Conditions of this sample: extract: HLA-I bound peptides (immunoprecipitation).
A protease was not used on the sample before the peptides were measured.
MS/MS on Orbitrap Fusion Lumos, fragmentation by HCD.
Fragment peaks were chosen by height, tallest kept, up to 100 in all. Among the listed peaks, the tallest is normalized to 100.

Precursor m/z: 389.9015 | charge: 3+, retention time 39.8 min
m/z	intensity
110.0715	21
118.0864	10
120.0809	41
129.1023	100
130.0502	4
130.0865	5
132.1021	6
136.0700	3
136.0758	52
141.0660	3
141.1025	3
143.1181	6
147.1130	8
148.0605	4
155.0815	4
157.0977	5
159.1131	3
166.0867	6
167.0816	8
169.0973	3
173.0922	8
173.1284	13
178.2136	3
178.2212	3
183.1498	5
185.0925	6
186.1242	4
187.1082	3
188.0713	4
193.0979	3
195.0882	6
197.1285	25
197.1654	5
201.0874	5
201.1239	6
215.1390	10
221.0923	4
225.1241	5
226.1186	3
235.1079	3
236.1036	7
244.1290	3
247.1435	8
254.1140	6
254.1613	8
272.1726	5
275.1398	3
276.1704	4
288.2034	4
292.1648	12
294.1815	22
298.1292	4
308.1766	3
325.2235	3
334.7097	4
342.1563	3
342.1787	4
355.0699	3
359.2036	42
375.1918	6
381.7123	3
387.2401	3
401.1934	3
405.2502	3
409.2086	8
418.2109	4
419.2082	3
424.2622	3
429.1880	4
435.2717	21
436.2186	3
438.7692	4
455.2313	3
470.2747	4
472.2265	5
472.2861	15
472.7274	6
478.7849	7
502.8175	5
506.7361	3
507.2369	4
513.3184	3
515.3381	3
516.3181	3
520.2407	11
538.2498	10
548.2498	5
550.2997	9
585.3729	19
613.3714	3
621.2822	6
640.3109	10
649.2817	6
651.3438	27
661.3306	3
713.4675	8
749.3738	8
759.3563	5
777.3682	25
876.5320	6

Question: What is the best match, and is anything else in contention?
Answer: YKYKLLPRS (99%)

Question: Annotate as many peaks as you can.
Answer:
136.0758,immonium Y
275.1398,b2-17
292.1648,b2
342.1787,y3-17
359.2036,y3
405.2502,b6^2
438.7692,y7^2
455.2313,b3
472.2861,y4
502.8175,y8^2
585.3729,y5
713.4675,y6
876.5320,y7

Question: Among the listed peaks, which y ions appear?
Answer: y3, y4, y5, y6, y7 and y8.

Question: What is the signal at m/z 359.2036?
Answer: m/z 359.2036 corresponds to y3, i.e. the last 3 residues (PRS), charge 1+.

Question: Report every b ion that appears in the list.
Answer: b2, b3 and b6.

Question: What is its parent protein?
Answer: Amine oxidase [flavin-containing] A (MAOA, P21397), residues 519 to 527.